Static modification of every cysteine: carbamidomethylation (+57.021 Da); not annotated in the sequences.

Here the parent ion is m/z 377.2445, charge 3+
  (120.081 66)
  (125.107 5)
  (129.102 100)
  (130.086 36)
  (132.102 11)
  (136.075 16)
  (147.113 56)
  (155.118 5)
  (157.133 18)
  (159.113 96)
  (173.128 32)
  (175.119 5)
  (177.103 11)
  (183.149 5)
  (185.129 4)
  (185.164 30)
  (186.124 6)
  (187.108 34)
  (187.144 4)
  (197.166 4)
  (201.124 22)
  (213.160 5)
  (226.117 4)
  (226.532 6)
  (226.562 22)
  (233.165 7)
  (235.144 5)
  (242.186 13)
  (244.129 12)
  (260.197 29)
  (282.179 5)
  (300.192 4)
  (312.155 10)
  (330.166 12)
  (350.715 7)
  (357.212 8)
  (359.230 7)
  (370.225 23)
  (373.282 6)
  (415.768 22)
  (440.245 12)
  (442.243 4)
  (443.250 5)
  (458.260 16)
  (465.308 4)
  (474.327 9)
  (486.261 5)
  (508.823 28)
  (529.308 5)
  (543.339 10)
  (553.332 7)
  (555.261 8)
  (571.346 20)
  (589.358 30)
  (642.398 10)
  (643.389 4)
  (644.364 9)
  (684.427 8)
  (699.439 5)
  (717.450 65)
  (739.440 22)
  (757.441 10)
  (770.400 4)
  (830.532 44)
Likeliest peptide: LSVIKDTILK
Est. probability: 0.99
Competing matches: none found
Modified residues: none | Explained intensity: 74% | Protein: Phospho-sugar mutase (CBS1_03985, A0ABX5QRM6) | Species: Fervidobacterium changbaicum | Measured neutral mass: 1128.712 Da | Residues the ladder does not order: none
What each peak is: 129.102 -> y1-H2O, 130.086 -> y1-NH3, 147.113 -> y1, 159.113 -> int SV-CO, 173.128 -> a2, 185.164 -> int VI-CO, 187.108 -> int SV, 187.144 -> y3++, 201.124 -> b2, 213.160 -> int VI, 242.186 -> y2-H2O, 244.129 -> int KD, 260.197 -> y2, 282.179 -> b3-H2O, 300.192 -> b3, 312.155 -> int DTI-H2O, 330.166 -> int DTI, 350.715 -> y6-NH3++, 357.212 -> int IKD, 359.230 -> y6++, 370.225 -> b7-H2O++, 373.282 -> y3, 415.768 -> y7++, 443.250 -> int DTIL, 458.260 -> int IKDT, 465.308 -> y8++, 474.327 -> y4, 508.823 -> y9++, 571.346 -> y5-H2O, 589.358 -> y5, 699.439 -> y6-H2O, 717.450 -> y6, 739.440 -> b7-H2O, 757.441 -> b7, 830.532 -> y7

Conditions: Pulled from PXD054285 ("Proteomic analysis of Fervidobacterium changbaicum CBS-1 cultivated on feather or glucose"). The biological source of the sample is Fervidobacterium changbaicum. Bead-beating protein extraction, short SDS-PAGE migration, single band excision, cysteine alkylation, trypsin digestion; Exploris 480 data-dependent acquisition, label-free spectral counting. For digestion, trypsin was used. Source instrument: Orbitrap Exploris 480.